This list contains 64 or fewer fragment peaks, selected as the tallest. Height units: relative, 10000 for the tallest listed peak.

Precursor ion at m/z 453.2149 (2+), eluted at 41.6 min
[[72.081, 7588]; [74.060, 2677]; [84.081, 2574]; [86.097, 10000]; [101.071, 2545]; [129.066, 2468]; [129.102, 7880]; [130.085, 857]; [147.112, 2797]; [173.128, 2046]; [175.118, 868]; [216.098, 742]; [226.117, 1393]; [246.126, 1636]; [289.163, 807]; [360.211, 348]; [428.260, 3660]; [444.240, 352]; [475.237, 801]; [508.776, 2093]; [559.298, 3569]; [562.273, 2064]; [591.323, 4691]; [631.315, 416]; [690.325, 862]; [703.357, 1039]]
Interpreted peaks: 74.060 a1+ | 101.071 imm. Q | 562.273 y5+ | 175.118 y1+ | 690.325 y6+ | 289.163 y3+ | 475.237 y4+ | 216.098 b2+
Rank 1: TNQSWGGR - probable, 90%
Formula: C37H56N14O13; Monoisotopic mass: 904.4151 Da; Share of listed intensity explained: 17%; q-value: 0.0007; Protein: Argininosuccinate lyase (argH, P59618); Location: 6-13; Protein's organism: Pseudomonas putida; Measured neutral mass: 904.415 Da

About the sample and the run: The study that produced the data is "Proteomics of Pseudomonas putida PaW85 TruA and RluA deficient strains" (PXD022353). Species of origin: Pseudomonas putida KT2440. Experimental condition: strain: PaW85 (KT2440 isogenic); material: whole cells; genotype: rluA deletion; medium: M9 glucose + casamino acids; time: mid-log phase. Digestion: trypsin. Instrument: LTQ Orbitrap XL.